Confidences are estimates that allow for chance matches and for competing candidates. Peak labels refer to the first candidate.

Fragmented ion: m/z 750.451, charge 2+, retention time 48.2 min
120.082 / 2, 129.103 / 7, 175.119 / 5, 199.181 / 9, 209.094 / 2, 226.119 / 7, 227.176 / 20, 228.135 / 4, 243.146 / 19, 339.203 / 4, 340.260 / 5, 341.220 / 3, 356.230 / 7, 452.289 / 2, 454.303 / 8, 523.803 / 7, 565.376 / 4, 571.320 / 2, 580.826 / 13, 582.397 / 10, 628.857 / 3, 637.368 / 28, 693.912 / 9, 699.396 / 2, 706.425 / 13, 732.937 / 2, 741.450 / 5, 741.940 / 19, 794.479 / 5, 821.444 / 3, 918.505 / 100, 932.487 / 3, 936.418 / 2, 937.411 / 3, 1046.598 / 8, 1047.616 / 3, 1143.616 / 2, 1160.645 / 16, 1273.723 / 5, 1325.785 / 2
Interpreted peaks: 175.12 y(1), 706.43 y(6), 918.51 y(8), 1046.60 y(9), 523.80 y(9)++, 1160.65 y(10), 580.83 y(10)++, 1273.72 y(11), 637.37 y(11)++, 693.91 y(12)++, 227.18 b(2), 340.26 b(3), 454.30 b(4), 582.40 b(5), 794.48 b(7), 1325.79 b(12), 1143.62 y(10)-NH3, 628.86 y(11)-NH3++, 565.38 b(5)-NH3, 199.18 a(2), 741.45 p-H2O++, 741.94 p-NH3++, 228.14 int IN, 243.15 int NK, 341.22 int LIN, 356.23 int INK, 120.08 imm F
Ranking:
  LLINKPDGTFLLR: 99%
Modifications: none; Molecular formula: C70H118N18O18; Intensity explained: 89%; Backbone bonds with an ion: 7 of 12; Residues whose order the peaks leave open: P6-D7, G8-L12

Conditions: Sample origin: Homo sapiens. Acquired with HCD fragmentation.